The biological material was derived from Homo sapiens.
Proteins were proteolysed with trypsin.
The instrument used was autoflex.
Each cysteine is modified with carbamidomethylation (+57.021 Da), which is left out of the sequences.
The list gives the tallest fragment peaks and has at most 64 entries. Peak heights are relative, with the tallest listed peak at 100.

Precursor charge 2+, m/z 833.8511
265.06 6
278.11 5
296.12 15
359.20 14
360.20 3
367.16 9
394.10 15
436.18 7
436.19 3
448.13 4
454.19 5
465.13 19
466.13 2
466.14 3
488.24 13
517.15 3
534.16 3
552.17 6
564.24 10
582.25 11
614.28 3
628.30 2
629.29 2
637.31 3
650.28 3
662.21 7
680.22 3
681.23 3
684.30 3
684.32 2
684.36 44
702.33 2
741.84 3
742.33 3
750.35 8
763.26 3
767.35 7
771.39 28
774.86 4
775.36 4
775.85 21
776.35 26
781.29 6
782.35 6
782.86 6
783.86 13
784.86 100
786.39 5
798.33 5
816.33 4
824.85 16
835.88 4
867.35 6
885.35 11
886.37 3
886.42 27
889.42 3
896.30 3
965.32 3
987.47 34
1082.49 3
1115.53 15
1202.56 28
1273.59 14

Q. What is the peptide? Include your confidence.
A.
- S[Phospho]PEASQTDSPVESPR: 99%

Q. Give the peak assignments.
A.
265.06 → b2
296.12 → b3-H3PO4
359.20 → y3
367.16 → b4-H3PO4
394.10 → b3
454.19 → b5-H3PO4
465.13 → b4
488.24 → y4
534.16 → b5-H2O
552.17 → b5
582.25 → b6-H3PO4
614.28 → int PEASQT
628.30 → y12-H2O^2
637.31 → y12^2
662.21 → b6-H2O
680.22 → b6
684.36 → y6
741.84 → y14-NH3^2
750.35 → y14^2
763.26 → b7-H2O
771.39 → y7
784.86 → precursor-H3PO4^2
798.33 → b8-H3PO4
824.85 → precursor-H2O^2
885.35 → b9-H3PO4
886.42 → y8
896.30 → b8
965.32 → b9-H2O
987.47 → y9
1115.53 → y10
1202.56 → y11
1273.59 → y12

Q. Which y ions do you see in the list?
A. y3, y4, y6, y7, y8, y9, y10, y11, y12 and y14.

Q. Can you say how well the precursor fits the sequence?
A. The theoretical value, m/z 833.8514, yields a relative error of -0.4 ppm.